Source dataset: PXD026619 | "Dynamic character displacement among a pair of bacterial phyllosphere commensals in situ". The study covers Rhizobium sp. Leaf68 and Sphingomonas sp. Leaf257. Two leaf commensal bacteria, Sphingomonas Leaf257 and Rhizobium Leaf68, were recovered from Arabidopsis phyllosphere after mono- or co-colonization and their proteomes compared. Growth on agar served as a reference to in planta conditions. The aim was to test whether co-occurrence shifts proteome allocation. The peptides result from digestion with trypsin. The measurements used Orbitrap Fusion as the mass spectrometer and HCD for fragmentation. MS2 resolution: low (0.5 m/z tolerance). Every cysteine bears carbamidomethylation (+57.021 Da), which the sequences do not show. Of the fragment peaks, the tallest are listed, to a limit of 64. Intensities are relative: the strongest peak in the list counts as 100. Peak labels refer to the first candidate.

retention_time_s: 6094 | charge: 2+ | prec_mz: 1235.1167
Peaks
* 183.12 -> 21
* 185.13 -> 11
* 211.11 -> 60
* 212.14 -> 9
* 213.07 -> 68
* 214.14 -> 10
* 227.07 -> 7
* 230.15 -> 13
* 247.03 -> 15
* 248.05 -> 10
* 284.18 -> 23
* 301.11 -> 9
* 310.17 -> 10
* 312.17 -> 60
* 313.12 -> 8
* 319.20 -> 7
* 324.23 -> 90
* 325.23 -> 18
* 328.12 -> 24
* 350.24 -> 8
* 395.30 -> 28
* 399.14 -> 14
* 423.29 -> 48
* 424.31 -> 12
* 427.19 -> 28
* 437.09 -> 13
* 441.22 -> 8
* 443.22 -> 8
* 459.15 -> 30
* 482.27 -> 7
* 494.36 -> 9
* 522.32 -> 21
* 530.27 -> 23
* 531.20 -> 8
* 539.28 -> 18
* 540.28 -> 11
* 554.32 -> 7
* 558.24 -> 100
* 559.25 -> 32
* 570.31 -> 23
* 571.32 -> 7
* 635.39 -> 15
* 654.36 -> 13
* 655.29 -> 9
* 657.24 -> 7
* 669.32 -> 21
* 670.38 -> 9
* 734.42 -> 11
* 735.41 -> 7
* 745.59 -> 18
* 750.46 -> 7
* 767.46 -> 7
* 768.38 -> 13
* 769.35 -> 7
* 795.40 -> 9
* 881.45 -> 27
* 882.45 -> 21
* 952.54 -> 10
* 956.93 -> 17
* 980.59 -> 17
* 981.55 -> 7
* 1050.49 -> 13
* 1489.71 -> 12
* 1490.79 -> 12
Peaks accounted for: y3 +TAK = 319.20, y4 +Y = 482.27, y5 +G = 539.28, y6 +D = 654.36, y7 +I = 767.46, y10 +PDA = 1050.49, y14 = 1489.71, y14^2 = 745.59, b2 +MD = 247.03, b4 +PD = 459.15, b5 +V = 558.24, b6 +P = 655.29, b7 +L = 768.38, b8 +I = 881.45, b9 +V = 980.59, y3-H2O = 301.11, y5-NH3 = 522.32, b4-H2O = 441.22, a5 = 530.27, a9 = 952.54, b5 isotope = 559.25, b7 isotope = 769.35, b9 isotope = 981.55, y14 isotope = 1490.79
Best match: MDPDVPLIVPEVNPDAIDGYTAK [99%]
Calculated monoisotopic mass: 2468.2145 Da | Explained intensity: 35% | Cleavages seen: 13 of 22 | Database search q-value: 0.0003 | Neutral mass: 2468.219 Da | Stretches of unproven order: M1-D2, P3-D4, P10-N13, P14-A16, T21-K23